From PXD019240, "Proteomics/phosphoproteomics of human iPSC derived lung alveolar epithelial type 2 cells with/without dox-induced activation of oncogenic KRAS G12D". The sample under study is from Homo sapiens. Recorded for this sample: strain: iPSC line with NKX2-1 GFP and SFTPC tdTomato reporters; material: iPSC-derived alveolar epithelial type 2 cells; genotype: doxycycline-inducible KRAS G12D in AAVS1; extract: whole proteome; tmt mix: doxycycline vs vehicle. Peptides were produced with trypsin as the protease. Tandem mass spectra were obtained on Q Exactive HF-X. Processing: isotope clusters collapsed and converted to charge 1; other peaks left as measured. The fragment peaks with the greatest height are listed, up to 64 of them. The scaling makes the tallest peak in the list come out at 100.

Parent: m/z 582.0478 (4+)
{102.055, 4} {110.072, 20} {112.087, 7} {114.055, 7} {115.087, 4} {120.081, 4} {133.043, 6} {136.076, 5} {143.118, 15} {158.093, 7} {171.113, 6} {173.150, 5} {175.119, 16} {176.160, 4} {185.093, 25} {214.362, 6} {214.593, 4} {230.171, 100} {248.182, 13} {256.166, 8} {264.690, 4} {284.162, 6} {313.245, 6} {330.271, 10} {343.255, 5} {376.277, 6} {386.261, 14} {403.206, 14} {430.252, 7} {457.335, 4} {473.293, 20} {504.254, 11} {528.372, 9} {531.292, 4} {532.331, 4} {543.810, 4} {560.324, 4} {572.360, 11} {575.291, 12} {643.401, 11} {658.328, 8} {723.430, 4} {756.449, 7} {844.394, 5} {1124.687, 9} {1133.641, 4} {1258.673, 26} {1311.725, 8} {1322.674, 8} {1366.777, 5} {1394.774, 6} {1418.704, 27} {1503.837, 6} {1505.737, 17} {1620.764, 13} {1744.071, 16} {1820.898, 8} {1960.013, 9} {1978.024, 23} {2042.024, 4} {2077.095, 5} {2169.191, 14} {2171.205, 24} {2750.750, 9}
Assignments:
m/z 102.055: immonium E
m/z 112.087: immonium R-17
m/z 114.055: b1
m/z 133.043: immonium C(cam)
m/z 158.093: y1-17
m/z 175.119: y1
m/z 185.093: b2
m/z 230.171: whole tag
m/z 256.166: a3
m/z 284.162: b3
m/z 403.206: y4
m/z 504.254: y5
m/z 575.291: y6
m/z 658.328: y7-64
m/z 756.449: b5
m/z 844.394: y9-64
m/z 1258.673: y11-64
m/z 1322.674: y11
m/z 1418.704: y12-64
m/z 1505.737: y13-64
m/z 1620.764: y14-64
m/z 1978.024: y15-64
m/z 2042.024: y15
m/z 2077.095: y16-64
Best hit: (ac)-AAVK(tmt)DSC(cam)GK(tmt)GEM(ox)ATGNGR
Confidence: 99%
Also possible: -
Formula: C88[13C]8H163N27[15N]2O33S2
Precursor error: +0.1 ppm
Matched intensity: 53%
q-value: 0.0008
Species: Homo sapiens
Measured neutral mass: 2324.162 Da
Order not shown by the fragments: K4-D5, S6-C7, G8-M12, G15-G17